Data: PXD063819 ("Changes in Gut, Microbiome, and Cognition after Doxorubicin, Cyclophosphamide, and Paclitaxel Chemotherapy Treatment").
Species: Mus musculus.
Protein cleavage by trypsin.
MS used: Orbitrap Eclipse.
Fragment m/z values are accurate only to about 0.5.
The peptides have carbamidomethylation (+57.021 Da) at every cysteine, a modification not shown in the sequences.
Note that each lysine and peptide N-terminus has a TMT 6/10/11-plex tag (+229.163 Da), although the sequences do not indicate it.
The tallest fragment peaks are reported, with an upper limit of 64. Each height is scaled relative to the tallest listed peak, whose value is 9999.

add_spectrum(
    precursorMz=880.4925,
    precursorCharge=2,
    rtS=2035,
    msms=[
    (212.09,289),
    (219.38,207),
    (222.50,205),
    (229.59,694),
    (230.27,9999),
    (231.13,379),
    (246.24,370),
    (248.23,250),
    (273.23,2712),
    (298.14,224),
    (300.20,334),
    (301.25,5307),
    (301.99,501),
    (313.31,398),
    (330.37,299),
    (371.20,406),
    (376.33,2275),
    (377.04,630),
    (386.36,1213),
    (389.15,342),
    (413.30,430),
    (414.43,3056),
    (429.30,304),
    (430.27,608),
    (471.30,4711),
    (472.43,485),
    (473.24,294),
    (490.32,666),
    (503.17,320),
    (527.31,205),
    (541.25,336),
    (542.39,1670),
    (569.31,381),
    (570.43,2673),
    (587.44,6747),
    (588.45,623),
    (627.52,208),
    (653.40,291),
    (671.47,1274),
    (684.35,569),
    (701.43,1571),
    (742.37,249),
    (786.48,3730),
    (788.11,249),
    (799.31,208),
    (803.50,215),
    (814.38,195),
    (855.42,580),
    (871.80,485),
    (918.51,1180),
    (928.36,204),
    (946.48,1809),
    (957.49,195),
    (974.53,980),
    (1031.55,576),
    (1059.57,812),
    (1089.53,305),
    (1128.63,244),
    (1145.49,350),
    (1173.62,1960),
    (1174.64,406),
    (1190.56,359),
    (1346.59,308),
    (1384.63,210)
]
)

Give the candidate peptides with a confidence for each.
ALGVTDCLNPNK (confident)

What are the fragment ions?
587.44 y3; 301.25 b1; 471.30 b3; 786.48 b6; 414.43 b2; 273.23 a1; 570.43 b4; 376.33 y1; 1173.62 b9; 946.48 b7; 542.39 a4; 701.43 y4; 671.47 b5; 386.36 a2; 918.51 a7; 974.53 y6; 1059.57 b8; 490.32 y2; 588.45 y3 M+1; 1031.55 a8; 684.35 y4-NH3; 472.43 b3 M+1; 1174.64 b9 M+1; 569.31 y3-H2O; 1190.56 y8; 1089.53 y7; 653.40 b5-H2O; 1384.63 b11; 814.38 y5; 957.49 y6-NH3

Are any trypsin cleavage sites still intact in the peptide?
No missed cleavages.